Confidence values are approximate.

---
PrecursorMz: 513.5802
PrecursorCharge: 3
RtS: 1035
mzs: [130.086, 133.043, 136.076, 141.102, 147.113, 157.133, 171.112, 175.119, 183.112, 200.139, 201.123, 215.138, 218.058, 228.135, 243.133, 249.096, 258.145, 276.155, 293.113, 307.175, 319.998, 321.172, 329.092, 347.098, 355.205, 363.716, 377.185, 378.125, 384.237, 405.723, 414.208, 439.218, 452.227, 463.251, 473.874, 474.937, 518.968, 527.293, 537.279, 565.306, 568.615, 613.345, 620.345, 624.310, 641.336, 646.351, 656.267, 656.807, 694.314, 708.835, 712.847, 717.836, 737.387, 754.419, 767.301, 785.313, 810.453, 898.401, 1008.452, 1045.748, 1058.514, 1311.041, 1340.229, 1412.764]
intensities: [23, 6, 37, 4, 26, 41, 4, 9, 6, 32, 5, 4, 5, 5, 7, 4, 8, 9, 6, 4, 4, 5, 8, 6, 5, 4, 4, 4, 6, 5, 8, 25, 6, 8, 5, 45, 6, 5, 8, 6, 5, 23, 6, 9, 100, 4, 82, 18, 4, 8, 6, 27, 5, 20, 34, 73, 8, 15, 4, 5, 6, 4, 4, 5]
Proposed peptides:
#1 NLRQELEGC(+57.02)YEK (confidence 99%)
Modified residues: carbamidomethylation on C9
Formula: C64H103N19O23S
Monoisotopic mass: 1537.7195 Da
Share of listed intensity explained: 65%
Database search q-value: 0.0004
Organism: Homo sapiens
Observed mass: 1537.719 Da
Order not shown by the fragments: Q4-E5, G8-C9
Ions assigned:
y1 147.113
y2 276.155
y3 439.218
y5 656.267
y6 785.313
y7 898.401
y11^2 712.847
b2 228.135
b3 384.237
b5 641.336
b5^2 321.172
b6 754.419
y1-NH3 130.086
y2-H2O 258.145
y6-H2O 767.301
b5-NH3 624.310
b6-NH3 737.387
a2 200.139
a5 613.345
int(EL-CO) 215.138
int(GC(+57.02)) 218.058
int(EL) 243.133
int(YE) 293.113
int(RQE) 414.208
int(LRQE) 527.293
imm. C(cam) 133.043
imm. Y 136.076

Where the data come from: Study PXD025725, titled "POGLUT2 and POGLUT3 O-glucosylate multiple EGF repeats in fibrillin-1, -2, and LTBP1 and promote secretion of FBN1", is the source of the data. Species of origin: Homo sapiens. Conditions of this sample: strain: HEK293T; material: recombinant protein purified from conditioned medium; genotype: wild type; protein: FBN2 C-terminal fragment. The protease here was trypsin. MS/MS on Q Exactive, fragmentation by HCD.